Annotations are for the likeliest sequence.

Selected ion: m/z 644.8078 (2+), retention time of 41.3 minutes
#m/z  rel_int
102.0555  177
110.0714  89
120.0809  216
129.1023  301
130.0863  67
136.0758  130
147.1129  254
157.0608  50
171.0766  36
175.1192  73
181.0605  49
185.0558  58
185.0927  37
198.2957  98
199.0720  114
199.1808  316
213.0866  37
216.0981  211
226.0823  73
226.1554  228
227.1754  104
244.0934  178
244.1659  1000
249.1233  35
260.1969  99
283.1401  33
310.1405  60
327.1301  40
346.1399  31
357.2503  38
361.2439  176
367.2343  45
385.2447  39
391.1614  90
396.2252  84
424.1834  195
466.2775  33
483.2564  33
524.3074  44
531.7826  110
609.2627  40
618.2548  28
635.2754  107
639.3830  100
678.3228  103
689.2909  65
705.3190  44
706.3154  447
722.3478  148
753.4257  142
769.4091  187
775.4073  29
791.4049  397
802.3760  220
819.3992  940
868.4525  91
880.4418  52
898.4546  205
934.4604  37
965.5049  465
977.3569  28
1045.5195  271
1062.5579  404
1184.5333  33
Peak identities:
- 147.11: y1 +K
- 260.20: y2 +L
- 361.24: y3 +T
- 524.31: y4 +Y
- 769.41: y7 +SSA
- 898.45: y8 +E
- 1045.52: y9 +F
- 244.09: b2 +NE
- 391.16: b3 +F
- 129.10: y1-H2O
- 130.09: y1-NH3
- 880.44: y8-H2O
- 226.08: b2-H2O
- 216.10: a2
- 102.06: immonium E
- 120.08: immonium F
- 136.08: immonium Y
Match: NEFESSAYTLK
Posterior probability: 99%
Modified residues: none | Calculated monoisotopic mass: 1287.5983 Da | Precursor error: +2.1 ppm | Matched intensity: 28% | Bond coverage: 7 of 10 | Taxon: Schistosoma mansoni | Stretches of unproven order: N1-E2, S5-A7
Likely interfering peptide: LLPPDNPNALPK (2+), giving b2 227.18, y2 244.17, y3 357.25, y6 639.38, y7 753.43, y8 868.45, y9 965.50, y10 1062.56

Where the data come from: The sample was obtained from Schistosoma mansoni. Recorded for this sample: material: esophageal fragment; time: adult, 45 days after mouse infection. The protease used was trypsin.